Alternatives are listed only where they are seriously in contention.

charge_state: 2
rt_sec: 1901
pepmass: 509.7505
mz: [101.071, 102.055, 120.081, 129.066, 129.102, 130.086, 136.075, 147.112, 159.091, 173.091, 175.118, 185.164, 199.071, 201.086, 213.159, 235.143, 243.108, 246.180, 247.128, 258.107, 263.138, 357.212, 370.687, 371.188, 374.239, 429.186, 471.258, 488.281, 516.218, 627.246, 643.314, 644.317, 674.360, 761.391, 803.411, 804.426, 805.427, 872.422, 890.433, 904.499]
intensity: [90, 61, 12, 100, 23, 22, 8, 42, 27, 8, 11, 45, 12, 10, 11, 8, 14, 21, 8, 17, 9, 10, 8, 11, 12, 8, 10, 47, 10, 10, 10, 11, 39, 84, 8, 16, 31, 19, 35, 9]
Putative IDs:
1) GAESWNQVK	99%
Modifications: none
Chemical formula: C44H67N13O15
Calculated mass: 1017.4880 Da
Bond coverage: 7 of 8
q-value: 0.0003
Peak identities: 147.112 (y1) | 246.180 (y2) | 374.239 (y3) | 488.281 (y4) | 674.360 (y5) | 761.391 (y6) | 890.433 (y7) | 129.066 (b2) | 258.107 (b3) | 129.102 (y1-H2O) | 130.086 (y1-NH3) | 357.212 (y3-NH3) | 471.258 (y4-NH3) | 872.422 (y7-H2O) | 627.246 (b6-H2O) | 101.071 (a2) | 173.091 (internal AE-CO) | 201.086 (internal AE) | 243.108 (internal NQ) | 429.186 (internal WNQ) | 516.218 (internal SWNQ) | 102.055 (Imm-E) | 159.091 (Imm-W)

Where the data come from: The sample material stems from Marchantia polymorpha. The sample: run type: fraction series; material: thallus with rhizoids; pooled conditions: Tak-1, Tak-2, Mpfer-1, Mpmri-1; extract: strong cation exchange fractionation; fraction: SCX fraction 5. Protease: trypsin. Run on Q Exactive Plus, fragmented with HCD.